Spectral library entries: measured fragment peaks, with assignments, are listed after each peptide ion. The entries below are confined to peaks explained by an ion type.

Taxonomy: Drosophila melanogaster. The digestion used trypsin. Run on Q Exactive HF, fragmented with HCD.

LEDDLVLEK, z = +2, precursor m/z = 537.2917
102.055/0.33 = E immonium
129.102/1.00 = y1-H2O
130.086/0.39 = y1-NH3
147.113/0.68 = y1
215.139/0.96 = a2
243.134/0.37 = b2
258.144/0.19 = y2-H2O
276.155/0.17 = y2
344.145/0.40 = internal DDL
389.240/0.48 = y3
443.214/0.26 = internal DDLV
488.309/0.16 = y4
831.446/0.41 = y7
960.488/0.27 = y8
How sure: good, 95%

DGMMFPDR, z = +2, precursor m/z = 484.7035
104.053/1.00 = M immonium
120.081/0.35 = F immonium
145.061/0.06 = a2
173.056/0.08 = b2
175.119/0.43 = y1
273.120/0.05 = y2-NH3
276.102/0.04 = a3
304.096/0.18 = b3
370.172/0.15 = y3-NH3
387.199/0.37 = y3
517.241/0.04 = y4-NH3
534.268/0.41 = y4
665.308/0.46 = y5
How sure: firm, 99%

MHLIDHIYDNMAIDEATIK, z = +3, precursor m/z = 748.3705
102.055/0.14 = E immonium
104.053/0.28 = M immonium
110.072/0.76 = H immonium
129.102/0.41 = y1-H2O
130.086/0.23 = y1-NH3
136.076/0.60 = Y immonium
147.113/0.38 = y1
215.139/0.24 = internal TI
241.112/0.13 = a2
260.197/0.15 = y2
269.107/1.00 = b2
361.245/0.13 = y3
366.177/0.18 = internal IDH
374.184/0.29 = b6++
382.191/0.34 = b3
432.283/0.15 = y4
479.261/0.23 = internal HLID
569.771/0.14 = b9++
610.302/0.20 = b5
626.792/0.33 = b10++
676.351/0.25 = y6
789.437/0.22 = y7
860.469/0.40 = y8
1383.650/0.15 = y12
How sure: firm, 99%

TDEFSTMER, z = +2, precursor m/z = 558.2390
102.055/0.17 = E immonium
120.081/0.24 = F immonium
175.119/0.45 = y1
189.087/0.53 = a2
199.071/0.11 = b2-H2O
217.082/1.00 = b2
245.077/0.19 = internal DE
287.135/0.11 = y2-NH3
304.162/0.11 = y2
328.113/0.10 = b3-H2O
346.124/0.26 = b3
418.175/0.08 = y3-NH3
435.202/0.16 = y3
536.250/0.27 = y4
623.282/0.89 = y5
770.350/0.70 = y6
881.382/0.12 = y7-H2O
899.393/0.52 = y7
1014.419/0.14 = y8
How sure: firm, 99%